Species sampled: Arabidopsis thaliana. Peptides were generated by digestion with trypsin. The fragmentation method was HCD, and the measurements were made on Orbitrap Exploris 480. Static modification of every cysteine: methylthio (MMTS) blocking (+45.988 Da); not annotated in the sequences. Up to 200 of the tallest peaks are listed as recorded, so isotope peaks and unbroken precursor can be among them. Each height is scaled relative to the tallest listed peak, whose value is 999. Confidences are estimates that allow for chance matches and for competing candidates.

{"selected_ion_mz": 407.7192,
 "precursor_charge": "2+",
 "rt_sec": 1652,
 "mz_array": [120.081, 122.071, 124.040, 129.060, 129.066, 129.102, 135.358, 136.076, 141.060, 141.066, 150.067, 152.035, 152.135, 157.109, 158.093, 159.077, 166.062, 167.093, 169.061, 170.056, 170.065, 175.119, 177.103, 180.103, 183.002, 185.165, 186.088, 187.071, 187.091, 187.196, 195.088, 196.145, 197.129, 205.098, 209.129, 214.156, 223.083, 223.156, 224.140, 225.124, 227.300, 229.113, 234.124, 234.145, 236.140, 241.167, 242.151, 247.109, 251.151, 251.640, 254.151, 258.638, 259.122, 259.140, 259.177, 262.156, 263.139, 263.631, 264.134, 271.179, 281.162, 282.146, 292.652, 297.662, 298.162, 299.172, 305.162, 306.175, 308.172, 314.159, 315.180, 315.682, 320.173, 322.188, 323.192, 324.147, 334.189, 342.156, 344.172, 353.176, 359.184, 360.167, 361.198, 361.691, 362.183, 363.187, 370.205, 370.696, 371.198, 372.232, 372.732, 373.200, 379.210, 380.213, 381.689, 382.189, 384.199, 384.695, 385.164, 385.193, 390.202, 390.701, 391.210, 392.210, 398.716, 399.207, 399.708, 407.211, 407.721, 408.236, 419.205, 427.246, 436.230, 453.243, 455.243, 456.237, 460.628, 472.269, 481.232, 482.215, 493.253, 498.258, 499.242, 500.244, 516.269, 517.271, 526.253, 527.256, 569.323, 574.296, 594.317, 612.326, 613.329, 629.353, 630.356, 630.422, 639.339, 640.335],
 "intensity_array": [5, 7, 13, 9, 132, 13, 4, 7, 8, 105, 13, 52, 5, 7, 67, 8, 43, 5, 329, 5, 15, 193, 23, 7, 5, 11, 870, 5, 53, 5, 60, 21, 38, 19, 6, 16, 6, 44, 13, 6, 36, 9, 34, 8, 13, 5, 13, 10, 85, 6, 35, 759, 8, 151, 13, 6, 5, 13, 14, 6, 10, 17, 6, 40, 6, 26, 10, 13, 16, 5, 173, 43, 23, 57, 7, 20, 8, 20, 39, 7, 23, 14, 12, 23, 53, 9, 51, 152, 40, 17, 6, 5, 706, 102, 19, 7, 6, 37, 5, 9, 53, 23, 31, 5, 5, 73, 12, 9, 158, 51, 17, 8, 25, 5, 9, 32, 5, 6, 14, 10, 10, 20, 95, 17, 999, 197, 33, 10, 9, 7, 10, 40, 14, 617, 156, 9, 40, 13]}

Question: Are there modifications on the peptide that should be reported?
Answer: No.

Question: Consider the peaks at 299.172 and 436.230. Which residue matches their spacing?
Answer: The gap amounts to 137.058; the matching residue is histidine (H) at residue mass 137.059.

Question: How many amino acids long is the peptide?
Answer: 7 residues.

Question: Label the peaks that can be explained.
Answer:
m/z 516.269: y4
m/z 186.088: b2
m/z 258.638: y4^2+
m/z 379.210: y3
m/z 629.353: y5
m/z 169.061: b2-17
m/z 517.271: y4 isotope
m/z 175.119: y1
m/z 315.180: y5^2+
m/z 407.721: precursor^2+
m/z 630.356: y5 isotope
m/z 370.696: y6-17^2+
m/z 259.140: y4^2+ isotope
m/z 380.213: y3 isotope
m/z 499.242: y4-17
m/z 251.151: int. IH
m/z 399.207: precursor-17^2+
m/z 158.093: a2
m/z 195.088: int. HG
m/z 322.188: y2
m/z 362.183: y3-17
m/z 187.091: b2 isotope
m/z 408.236: a4
m/z 223.156: int. IH-28
m/z 315.682: y5^2+ isotope
m/z 371.198: y6-17^2+ isotope
m/z 612.326: y5-17
m/z 299.172: b3
m/z 436.230: b4
m/z 177.103: int. GF-28
m/z 342.156: int. HGF
m/z 498.258: y4-18
m/z 205.098: int. GF
m/z 282.146: b3-17
m/z 419.205: b4-17
m/z 500.244: y4-17 isotope
m/z 308.172: int. IHG
m/z 214.156: int. QI-28
m/z 170.065: b2-17 isotope
m/z 613.329: y5-17 isotope
m/z 242.151: int. QI
m/z 361.198: y3-18
m/z 399.708: precursor-17^2+ isotope
m/z 493.253: b5
m/z 281.162: b3-18
m/z 305.162: y2-17
m/z 455.243: int. IHGF
m/z 363.187: y3-17 isotope
m/z 157.109: y1-18
m/z 323.192: y2 isotope
m/z 271.179: a3
m/z 398.716: precursor-18^2+
m/z 167.093: int. HG-28
m/z 120.081: imm F

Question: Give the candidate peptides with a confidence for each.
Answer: {"GQIHGFR": "very strong"}

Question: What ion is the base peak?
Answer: The peak at m/z 516.269 is y4: the last 4 residues (HGFR), charge 1+.